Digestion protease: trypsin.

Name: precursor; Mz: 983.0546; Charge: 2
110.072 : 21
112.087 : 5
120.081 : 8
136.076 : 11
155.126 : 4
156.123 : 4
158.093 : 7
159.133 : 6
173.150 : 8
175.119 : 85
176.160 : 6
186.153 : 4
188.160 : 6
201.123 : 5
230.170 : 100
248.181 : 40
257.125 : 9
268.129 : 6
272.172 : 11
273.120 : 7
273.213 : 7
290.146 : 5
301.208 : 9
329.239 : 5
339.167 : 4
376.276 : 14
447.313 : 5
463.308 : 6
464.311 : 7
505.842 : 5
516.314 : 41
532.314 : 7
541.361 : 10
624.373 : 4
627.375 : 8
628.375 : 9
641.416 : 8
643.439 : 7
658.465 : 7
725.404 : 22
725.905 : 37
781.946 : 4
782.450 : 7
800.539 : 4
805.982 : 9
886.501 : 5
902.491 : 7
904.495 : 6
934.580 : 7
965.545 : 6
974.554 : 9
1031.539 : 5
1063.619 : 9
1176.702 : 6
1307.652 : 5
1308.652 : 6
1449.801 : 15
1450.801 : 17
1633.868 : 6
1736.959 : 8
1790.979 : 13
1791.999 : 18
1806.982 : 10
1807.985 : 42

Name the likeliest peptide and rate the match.
[TMT6plex]-AK[TMT6plex]FEELASDLIDR, 99%

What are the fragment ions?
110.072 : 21 unknown
112.087 : 5 R-NH3 immonium
120.081 : 8 F immonium
136.076 : 11 unknown
155.126 : 4 unknown
156.123 : 4 unknown
158.093 : 7 y1-NH3
159.133 : 6 unknown
173.150 : 8 unknown
175.119 : 85 y1
176.160 : 6 unknown
186.153 : 4 unknown
188.160 : 6 unknown
201.123 : 5 unknown
230.170 : 100 tag ion
248.181 : 40 unknown
257.125 : 9 unknown
268.129 : 6 unknown
272.172 : 11 unknown
273.120 : 7 y2-NH3
273.213 : 7 a1
290.146 : 5 y2
301.208 : 9 b1
329.239 : 5 unknown
339.167 : 4 unknown
376.276 : 14 unknown
447.313 : 5 unknown
463.308 : 6 unknown
464.311 : 7 unknown
505.842 : 5 unknown
516.314 : 41 y4
532.314 : 7 unknown
541.361 : 10 unknown
624.373 : 4 b7++
627.375 : 8 unknown
628.375 : 9 unknown
641.416 : 8 unknown
643.439 : 7 unknown
658.465 : 7 b2
725.404 : 22 b9++
725.905 : 37 b9++ 13C
781.946 : 4 b10++
782.450 : 7 b10++ 13C
800.539 : 4 unknown
805.982 : 9 unknown
886.501 : 5 unknown
902.491 : 7 y8
904.495 : 6 unknown
934.580 : 7 b4
965.545 : 6 unknown
974.554 : 9 unknown
1031.539 : 5 y9
1063.619 : 9 b5
1176.702 : 6 b6
1307.652 : 5 y11
1308.652 : 6 y11 13C
1449.801 : 15 b9
1450.801 : 17 b9 13C
1633.868 : 6 unknown
1736.959 : 8 unknown
1790.979 : 13 unknown
1791.999 : 18 unknown
1806.982 : 10 unknown
1807.985 : 42 unknown

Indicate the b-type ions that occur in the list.
b1, b2, b4, b5, b6, b7, b9 and b10.

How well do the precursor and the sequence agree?
Error in ppm: -1.9 (calculated m/z 983.0565).

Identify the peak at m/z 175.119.
Ion: y1. m/z: 175.119. Corresponds to the last residue (R), charge 1+.